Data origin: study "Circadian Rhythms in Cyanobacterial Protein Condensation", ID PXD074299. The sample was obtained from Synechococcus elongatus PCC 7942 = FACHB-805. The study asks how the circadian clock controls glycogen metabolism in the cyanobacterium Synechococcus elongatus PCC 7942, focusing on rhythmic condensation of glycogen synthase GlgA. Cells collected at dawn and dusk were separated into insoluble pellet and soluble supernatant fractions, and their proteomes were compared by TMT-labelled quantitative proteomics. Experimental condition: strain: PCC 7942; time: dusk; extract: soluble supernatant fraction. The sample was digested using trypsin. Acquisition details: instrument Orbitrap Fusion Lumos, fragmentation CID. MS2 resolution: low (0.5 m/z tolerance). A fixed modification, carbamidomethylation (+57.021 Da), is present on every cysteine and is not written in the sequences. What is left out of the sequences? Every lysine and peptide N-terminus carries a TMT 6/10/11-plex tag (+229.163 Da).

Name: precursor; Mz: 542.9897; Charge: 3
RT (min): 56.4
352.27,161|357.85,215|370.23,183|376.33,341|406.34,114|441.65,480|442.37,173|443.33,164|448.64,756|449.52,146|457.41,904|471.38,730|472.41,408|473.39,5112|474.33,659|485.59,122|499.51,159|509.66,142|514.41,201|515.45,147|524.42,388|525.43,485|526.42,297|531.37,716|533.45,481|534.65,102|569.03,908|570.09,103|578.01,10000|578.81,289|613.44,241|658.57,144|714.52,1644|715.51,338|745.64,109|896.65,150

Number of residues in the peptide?
A total of 13 residues.

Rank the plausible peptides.
1. AAVAATPASNAPK | 99%

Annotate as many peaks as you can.
357.85 b6^2, 376.33 y1, 457.41 y7^2, 471.38 b3, 473.39 y2, 474.33 y2 isotope, 514.41 a4, 524.42 b4-H2O, 533.45 b10-H2O^2, 569.03 b11-H2O^2, 578.01 b11^2, 613.44 b5, 714.52 b6, 715.51 b6 isotope

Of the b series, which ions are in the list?
b3, b5, b6 and b11.

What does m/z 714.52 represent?
The ion at m/z 714.52 is b6, corresponding to the first 6 residues (AAVAAT), charge 1+.

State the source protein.
Methyl-accepting chemotaxis sensory transducer (Synpcc7942_1015, Q31PH4), residues 353 to 365.